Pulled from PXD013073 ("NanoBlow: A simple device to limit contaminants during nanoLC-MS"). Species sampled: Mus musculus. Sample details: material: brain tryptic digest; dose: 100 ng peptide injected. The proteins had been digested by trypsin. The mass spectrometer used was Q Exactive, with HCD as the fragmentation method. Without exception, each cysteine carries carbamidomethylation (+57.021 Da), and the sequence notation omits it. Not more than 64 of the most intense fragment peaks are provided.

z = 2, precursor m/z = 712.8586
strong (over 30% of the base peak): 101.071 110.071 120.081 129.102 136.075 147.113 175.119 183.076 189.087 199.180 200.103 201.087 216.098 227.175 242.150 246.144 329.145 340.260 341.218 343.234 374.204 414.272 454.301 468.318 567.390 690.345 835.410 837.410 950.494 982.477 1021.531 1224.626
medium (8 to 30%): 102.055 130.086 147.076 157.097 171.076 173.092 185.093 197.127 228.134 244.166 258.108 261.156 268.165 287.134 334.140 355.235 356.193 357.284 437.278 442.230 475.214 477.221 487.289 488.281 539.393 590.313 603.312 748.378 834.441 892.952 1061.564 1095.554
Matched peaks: 175.119 [y1] | 488.281 [y4] | 603.312 [y5] | 690.345 [y6] | 837.410 [y7] | 950.494 [y8] | 1021.531 [y9] | 189.087 [b2] | 475.214 [b5] | 287.134 [y2-NH3] | 171.076 [b2-H2O] | 258.108 [b3-H2O] | 101.071 [imm. Q] | 102.055 [imm. E] | 120.081 [imm. F]
Likeliest peptide: STSQALFSDLAER (prob. 99%)
Molecular formula: C60H97N17O23
Precursor error: +5.8 ppm
Share of listed intensity explained: 25%
Backbone bonds with an ion: 8 of 12
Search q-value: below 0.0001
Source protein: Calcium uptake protein 3, mitochondrial (Micu3, Q9CTY5)
Taxon: Mus musculus
Measured neutral mass: 1423.703 Da
Order not fixed by the main ion series: S1-T2, S3-Q4, L10-E12